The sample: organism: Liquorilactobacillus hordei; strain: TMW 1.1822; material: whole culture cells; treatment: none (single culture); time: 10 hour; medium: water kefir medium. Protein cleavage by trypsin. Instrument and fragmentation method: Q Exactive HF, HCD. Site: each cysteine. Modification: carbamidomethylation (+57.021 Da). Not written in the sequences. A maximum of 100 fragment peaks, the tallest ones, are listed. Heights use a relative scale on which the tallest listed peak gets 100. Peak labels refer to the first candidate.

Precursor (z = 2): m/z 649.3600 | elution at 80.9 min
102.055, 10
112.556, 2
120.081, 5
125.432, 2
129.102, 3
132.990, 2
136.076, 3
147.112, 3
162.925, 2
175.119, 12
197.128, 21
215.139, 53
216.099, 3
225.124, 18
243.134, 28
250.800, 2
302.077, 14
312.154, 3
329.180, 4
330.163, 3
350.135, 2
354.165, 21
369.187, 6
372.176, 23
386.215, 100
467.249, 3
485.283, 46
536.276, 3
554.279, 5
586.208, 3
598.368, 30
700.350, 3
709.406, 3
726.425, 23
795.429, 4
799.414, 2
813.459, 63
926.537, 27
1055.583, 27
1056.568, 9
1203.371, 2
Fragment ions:
mz,ion
175.119,y1
386.215,y3
485.283,y4
598.368,y5
726.425,y6
813.459,y7
926.537,y8
1055.583,y9
243.134,b2
372.176,b3
700.350,b6
369.187,y3-NH3
225.124,b2-H2O
354.165,b3-H2O
467.249,b4-H2O
554.279,b5-H2O
795.429,b7-H2O
102.055,a1
215.139,a2
197.128,int. VP
216.099,int. SQ
329.180,int. LSQ
Best match: EIELSQIVPNR
Reliability: almost certain, 99%
Close rivals: n/a
Modified residues: none
Chemical formula: C56H96N16O19
Calculated mass: 1296.7038 Da
Mass error: +1.3 ppm
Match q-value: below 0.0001
Species: Liquorilactobacillus hordei
Measured neutral mass: 1296.705 Da
Order not fixed by the main ion series: E1-I2, P9-N10